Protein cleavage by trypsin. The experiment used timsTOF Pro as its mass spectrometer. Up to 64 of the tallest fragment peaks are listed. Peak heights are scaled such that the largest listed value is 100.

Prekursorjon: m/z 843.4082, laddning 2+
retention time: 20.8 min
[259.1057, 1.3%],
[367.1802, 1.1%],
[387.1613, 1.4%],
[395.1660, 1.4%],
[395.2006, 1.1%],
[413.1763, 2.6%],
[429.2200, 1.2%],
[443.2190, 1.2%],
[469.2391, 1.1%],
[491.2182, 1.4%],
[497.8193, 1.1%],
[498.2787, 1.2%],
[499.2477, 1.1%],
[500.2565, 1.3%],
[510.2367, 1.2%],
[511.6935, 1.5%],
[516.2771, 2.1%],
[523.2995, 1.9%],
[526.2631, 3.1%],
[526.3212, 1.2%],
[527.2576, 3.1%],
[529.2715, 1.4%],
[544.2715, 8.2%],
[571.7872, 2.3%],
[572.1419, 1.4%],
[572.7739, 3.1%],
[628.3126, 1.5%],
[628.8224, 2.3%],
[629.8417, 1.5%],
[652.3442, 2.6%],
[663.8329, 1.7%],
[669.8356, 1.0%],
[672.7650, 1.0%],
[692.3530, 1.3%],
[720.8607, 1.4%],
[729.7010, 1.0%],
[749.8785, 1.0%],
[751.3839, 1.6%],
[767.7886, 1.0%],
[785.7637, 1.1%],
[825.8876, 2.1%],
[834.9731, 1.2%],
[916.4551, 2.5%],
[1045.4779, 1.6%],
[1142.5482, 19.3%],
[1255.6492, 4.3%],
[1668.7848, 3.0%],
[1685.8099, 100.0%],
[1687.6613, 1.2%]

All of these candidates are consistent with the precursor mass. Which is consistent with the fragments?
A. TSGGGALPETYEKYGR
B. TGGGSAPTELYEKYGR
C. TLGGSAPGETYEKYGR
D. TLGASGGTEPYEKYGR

Candidate A: TSGGGALPETYEKYGR. Matches among the b and y ions: 13 for A, 7 for B, 5 for C and 6 for D.

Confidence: confident
Peak annotations: parent = 1685.81, y9 = 1142.55, b7 = 544.27, y10 = 1255.65, b7-H2O = 526.26, y5 = 652.34, b6-H2O = 413.18, y7 = 916.46, y9^2 = 571.79, a7 = 516.28, y4 = 523.30, y11^2 = 663.83, y8 = 1045.48, y10^2 = 628.31, y13^2 = 720.86, internal PETY = 491.22, internal SGGG = 259.11, y12^2 = 692.35, y3 = 395.20